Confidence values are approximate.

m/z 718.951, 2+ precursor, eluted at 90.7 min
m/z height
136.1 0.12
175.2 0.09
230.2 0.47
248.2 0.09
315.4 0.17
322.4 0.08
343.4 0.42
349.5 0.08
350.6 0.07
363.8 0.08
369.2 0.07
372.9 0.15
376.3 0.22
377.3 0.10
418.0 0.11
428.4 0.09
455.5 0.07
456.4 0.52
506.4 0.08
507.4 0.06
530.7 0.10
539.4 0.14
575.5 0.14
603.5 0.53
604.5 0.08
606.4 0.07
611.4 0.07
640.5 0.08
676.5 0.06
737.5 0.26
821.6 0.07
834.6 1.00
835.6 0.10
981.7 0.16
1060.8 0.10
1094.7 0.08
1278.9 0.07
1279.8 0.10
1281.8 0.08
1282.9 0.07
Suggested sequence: (+229.16)-LLFPPTYK(+229.16) (very strong, 99%)
Modified residues: a TMT 6/10/11-plex tag on the N-terminus and a TMT 6/10/11-plex tag on K8
Formula: C66[13C]8H115N11[15N]2O15
Calculated monoisotopic mass: 1435.8845 Da
Matched intensity: 66%
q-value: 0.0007
From protein: Inositol polyphosphate 5-phosphatase K (INPP5K, Q9BT40)
Taxon: Homo sapiens
Neutral mass: 1435.887 Da
Annotation: 376.3 is y_1, 539.4 is y_2, 640.5 is y_3, 737.5 is y_4, 369.2 is y_4^2+, 834.6 is y_5, 418.0 is y_5^2+, 981.7 is y_6, 1094.7 is y_7, 343.4 is b_1, 456.4 is b_2, 603.5 is b_3, 315.4 is a_1, 428.4 is a_2, 575.5 is a_3, 136.1 is imm. Y, 604.5 is b_3 M+1, 835.6 is y_5 M+1

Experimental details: Organism: Homo sapiens. Digestion: trypsin. The mass spectrometer used was Orbitrap Fusion, with HCD as the fragmentation method. Expect fragment mass errors of up to 0.5 m/z.